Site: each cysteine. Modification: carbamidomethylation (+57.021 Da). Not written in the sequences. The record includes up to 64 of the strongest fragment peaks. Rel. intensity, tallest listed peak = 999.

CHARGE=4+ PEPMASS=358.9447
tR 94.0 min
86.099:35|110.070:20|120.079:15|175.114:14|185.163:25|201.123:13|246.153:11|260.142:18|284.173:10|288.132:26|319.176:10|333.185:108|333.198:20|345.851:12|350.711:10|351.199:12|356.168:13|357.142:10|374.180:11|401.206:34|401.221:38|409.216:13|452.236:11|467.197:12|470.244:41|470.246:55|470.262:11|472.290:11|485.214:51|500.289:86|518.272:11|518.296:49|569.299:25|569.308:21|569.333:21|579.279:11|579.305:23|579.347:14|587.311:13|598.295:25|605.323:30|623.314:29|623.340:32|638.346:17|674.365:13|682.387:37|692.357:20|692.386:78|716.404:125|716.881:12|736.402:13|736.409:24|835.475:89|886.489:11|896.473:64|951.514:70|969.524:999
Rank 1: QNNQIVITTHHK [good]
Mods: none; Calculated mass: 1431.7583 Da; Precursor error: -6.0 ppm; Matched intensity: 13%; Source protein: Endonuclease MutS2 (mutS2, Q9ZLL4); Location: 437-448; Organism: Helicobacter pylori; Order taken from the database: Q1-Q4, T8-H10, H11-K12
What each peak is: y7 at 835.475, b4 at 485.214, imm L/I at 86.099, y5-H2O at 605.323, y5 at 623.314, b5 at 598.295, y6 at 736.409, imm H at 110.070, y10-NH3++ at 587.311, parent++ at 716.881, b4-H2O at 467.197, y2 at 284.173

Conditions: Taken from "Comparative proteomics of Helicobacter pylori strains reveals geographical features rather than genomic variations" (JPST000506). Sample details: organism: Helicobacter pylori. The peptides come from proteins digested with trypsin.